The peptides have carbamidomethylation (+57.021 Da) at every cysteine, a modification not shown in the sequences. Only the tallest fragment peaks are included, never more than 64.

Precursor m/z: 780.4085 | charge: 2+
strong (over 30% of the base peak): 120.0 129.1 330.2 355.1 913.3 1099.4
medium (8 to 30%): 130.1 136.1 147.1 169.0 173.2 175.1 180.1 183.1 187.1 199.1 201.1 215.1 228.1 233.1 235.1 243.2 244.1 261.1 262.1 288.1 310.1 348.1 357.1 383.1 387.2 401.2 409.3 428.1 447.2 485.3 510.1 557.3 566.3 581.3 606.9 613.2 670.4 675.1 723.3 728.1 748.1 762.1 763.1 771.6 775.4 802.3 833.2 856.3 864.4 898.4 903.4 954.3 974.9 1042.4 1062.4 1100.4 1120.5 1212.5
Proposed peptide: LSFLGEGQFATVYK
ID confidence: 0.99
PTMs: none
Precursor mass error: -0.4 ppm
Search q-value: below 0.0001
What each peak is: immonium F at 120.0, y1-H2O at 129.1, immonium Y at 136.1, y1 at 147.1, b2-H2O at 183.1, b2 at 201.1, y2 at 310.1, b3-H2O at 330.2, b3 at 348.1, y3 at 409.3, y4 at 510.1, y5 at 581.3, y11^2 at 606.9, prec-H2O^2 at 771.6, y7 at 856.3, y8 at 913.3, y9 at 1042.4, y10 at 1099.4, y10 iso1 at 1100.4, y11 at 1212.5

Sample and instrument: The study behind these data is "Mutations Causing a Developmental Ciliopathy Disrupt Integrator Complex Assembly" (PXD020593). Organisms in this study: Drosophila melanogaster and Homo sapiens. Proteins were proteolysed with trypsin. The peptides were measured on Orbitrap Fusion. Fragment masses are of low resolution, good to about 0.5 m/z.